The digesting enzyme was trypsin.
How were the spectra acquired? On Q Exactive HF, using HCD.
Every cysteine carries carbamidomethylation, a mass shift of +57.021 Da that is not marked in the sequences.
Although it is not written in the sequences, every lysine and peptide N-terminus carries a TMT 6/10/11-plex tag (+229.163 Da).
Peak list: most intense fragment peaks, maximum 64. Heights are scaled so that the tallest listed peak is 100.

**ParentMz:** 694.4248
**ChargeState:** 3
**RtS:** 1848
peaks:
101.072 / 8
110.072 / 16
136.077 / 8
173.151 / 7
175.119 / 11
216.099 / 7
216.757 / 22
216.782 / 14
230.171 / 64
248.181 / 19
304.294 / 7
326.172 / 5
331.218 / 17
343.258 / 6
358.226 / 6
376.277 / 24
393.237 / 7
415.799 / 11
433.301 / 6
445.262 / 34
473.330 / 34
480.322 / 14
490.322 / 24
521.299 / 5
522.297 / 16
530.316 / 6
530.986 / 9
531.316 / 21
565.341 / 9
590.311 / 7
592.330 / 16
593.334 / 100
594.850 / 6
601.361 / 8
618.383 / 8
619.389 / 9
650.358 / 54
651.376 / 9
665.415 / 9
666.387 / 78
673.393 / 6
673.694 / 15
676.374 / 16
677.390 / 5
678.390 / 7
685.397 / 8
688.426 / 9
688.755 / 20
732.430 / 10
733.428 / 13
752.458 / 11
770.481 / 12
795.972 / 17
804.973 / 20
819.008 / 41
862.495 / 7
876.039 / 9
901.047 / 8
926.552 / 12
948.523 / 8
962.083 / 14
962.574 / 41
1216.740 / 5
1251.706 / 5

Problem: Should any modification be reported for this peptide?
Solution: No, there is none to report.

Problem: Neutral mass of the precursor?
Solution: Mass (neutral) 2080.253 Da, computed as (m/z − 1.00728) × 3.

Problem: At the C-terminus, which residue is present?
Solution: Lysine (K)

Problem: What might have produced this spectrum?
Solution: TNPPIIQEEKPK
Probability correct: 0.99
Alternative assignments: none

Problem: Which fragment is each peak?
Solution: [(376.28, "y1"), (473.33, "y2"), (415.80, "y3++"), (480.32, "y4++"), (1216.74, "y6"), (665.42, "y7++"), (770.48, "y9++"), (819.01, "y10++"), (876.04, "y11++"), (331.22, "b1"), (445.26, "b2"), (752.46, "b5"), (804.97, "b10++"), (795.97, "b10-H2O++"), (688.43, "precursor-H2O+++"), (688.76, "precursor-NH3+++"), (101.07, "imm(Q)"), (230.17, "intact tag")]

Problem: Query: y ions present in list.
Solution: y1, y2, y3, y4, y6, y7, y9, y10 and y11.